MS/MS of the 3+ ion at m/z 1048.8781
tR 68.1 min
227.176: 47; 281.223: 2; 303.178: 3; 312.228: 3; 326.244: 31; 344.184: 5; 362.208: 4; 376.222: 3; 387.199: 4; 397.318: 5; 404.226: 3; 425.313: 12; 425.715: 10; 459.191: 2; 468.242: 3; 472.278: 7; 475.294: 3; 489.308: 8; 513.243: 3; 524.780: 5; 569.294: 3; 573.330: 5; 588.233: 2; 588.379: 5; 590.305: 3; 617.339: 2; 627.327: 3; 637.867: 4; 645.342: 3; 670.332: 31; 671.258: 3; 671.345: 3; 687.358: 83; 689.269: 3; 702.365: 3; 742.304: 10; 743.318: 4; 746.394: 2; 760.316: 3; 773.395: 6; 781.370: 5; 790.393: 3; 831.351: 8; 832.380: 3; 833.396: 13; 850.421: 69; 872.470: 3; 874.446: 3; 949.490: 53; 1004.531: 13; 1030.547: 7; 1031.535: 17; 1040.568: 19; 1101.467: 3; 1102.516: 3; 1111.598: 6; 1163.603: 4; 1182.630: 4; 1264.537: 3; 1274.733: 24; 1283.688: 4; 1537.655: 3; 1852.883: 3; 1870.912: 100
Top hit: SLWGKVN(+0.98)VEDAGGETLGRLLVVYPWTQR
P(correct): 0.50
Other candidates: SLWGKVNVEDAGGETLGRLLVVYPWTQR at M+1 0.35
Fragment ions (best match):
- 303.18: y2
- 404.23: y3
- 590.31: y4
- 687.36: y5
- 344.18: y5++
- 850.42: y6
- 425.72: y6++
- 949.49: y7
- 524.78: y8++
- 1274.73: y10
- 637.87: y10++
- 387.20: b3
- 670.33: y5-NH3
- 833.40: y6-NH3
- 1030.55: y8-H2O
- 1031.54: y8-NH3
- 227.18: int(LL)
- 312.23: int(LVV)
- 326.24: int(LLV)
- 362.21: int(VVY)
- 425.31: int(LLVV)
- 475.29: int(LVVY)
- 513.24: int(PWTQ)

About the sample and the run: The biological source of the sample is Homo sapiens. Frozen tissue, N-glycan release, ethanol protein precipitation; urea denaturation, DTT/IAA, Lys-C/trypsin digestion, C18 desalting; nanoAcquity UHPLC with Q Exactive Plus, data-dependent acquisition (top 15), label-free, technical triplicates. Sample conditions: material: lung tissue; clinical group: lung adenocarcinoma tumor; method: nanoLC-MS/MS, Q Exactive Plus, data-dependent, label-free. Fragmented by HCD.